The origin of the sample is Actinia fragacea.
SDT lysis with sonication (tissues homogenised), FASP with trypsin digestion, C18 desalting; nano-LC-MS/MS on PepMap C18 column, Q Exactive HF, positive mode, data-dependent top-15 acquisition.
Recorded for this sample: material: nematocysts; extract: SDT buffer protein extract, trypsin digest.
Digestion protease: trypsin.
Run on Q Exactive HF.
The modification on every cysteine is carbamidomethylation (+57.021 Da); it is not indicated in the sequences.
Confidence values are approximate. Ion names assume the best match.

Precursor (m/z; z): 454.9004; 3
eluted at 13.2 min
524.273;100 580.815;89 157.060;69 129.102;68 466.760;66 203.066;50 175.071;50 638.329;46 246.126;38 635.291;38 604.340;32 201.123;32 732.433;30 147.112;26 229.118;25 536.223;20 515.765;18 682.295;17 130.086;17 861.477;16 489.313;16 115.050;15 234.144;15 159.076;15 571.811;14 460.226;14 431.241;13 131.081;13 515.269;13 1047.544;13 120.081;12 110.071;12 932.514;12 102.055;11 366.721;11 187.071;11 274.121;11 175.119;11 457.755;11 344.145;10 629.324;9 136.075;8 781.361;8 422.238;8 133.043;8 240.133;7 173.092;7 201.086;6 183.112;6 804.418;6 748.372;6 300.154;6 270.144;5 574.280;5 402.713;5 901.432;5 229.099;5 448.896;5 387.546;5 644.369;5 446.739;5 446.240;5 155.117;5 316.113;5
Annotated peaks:
147.112: y1
234.144: y2
489.313: y4
604.340: y5
732.433: y6
366.721: y6²⁺
861.477: y7
431.241: y7²⁺
932.514: y8
466.760: y8²⁺
1047.544: y9
524.273: y9²⁺
580.815: y10²⁺
387.546: y10³⁺
638.329: y11²⁺
203.066: b2
129.102: y1-H2O
130.086: y1-NH3
422.238: y7-H2O²⁺
457.755: y8-H2O²⁺
515.269: y9-H2O²⁺
515.765: y9-NH3²⁺
571.811: y10-H2O²⁺
629.324: y11-H2O²⁺
175.071: a2
448.896: precursor-H2O³⁺
159.076: DA-CO internal
173.092: AE-CO internal
187.071: DA internal
201.086: AE internal
201.123: DL-CO internal
229.118: DL internal
300.154: LDA internal
316.113: DAE internal
344.145: DLD internal
102.055: immonium E
Potential peptides: {"SDLDAEKDRVSK": "99%"}
Formula: C55H95N17O23
Theoretical neutral mass: 1361.6787 Da
Explained intensity: 71%
Cleavages seen: 10 of 11
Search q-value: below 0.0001
Protein match: Major antigen-like (LOC116302485, A0A6P8ILG1)